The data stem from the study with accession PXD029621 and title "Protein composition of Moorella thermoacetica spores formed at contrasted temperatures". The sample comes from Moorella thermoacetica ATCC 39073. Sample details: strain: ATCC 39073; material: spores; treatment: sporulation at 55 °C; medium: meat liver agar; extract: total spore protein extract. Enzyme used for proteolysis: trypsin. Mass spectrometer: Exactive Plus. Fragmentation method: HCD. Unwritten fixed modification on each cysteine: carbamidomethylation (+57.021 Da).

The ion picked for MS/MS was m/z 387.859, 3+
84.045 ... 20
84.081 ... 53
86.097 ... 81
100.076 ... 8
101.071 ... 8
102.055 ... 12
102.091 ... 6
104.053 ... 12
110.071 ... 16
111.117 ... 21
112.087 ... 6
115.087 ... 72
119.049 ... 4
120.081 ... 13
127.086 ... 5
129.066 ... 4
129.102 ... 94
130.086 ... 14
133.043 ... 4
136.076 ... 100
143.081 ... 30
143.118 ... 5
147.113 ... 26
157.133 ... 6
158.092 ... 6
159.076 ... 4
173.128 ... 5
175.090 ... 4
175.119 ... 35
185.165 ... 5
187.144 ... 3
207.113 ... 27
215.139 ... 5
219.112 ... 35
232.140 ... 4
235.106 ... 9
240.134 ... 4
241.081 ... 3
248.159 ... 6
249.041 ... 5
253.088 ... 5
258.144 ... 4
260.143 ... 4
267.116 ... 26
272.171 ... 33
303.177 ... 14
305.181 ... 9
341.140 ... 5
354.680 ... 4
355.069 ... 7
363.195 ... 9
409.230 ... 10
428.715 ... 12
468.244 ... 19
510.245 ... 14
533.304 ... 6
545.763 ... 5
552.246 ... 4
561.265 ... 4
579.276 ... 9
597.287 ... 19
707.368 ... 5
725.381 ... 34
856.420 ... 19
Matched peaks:
  84.045 imm. E-H2O
  84.081 imm. K-NH3
  102.055 imm. E
  104.053 imm. M
  115.087 a2
  129.102 y1-H2O
  130.086 y1-NH3
  136.076 imm. Y
  143.081 b2
  147.113 y1
  248.159 y2
  305.181 y3
  354.680 y6-NH3 2+
  363.195 y6 2+
  428.715 y7 2+
  468.244 y4
  510.245 y8 2+
  545.763 y9 2+
  552.246 internal-YMKE
  579.276 y5-H2O
  597.287 y5
  707.368 y6-H2O
  725.381 y6
  856.420 y7
Match: AAYMKEYGTK (99%)
PTMs: none
Matched intensity: 57%
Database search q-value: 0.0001
Order not shown by the fragments: none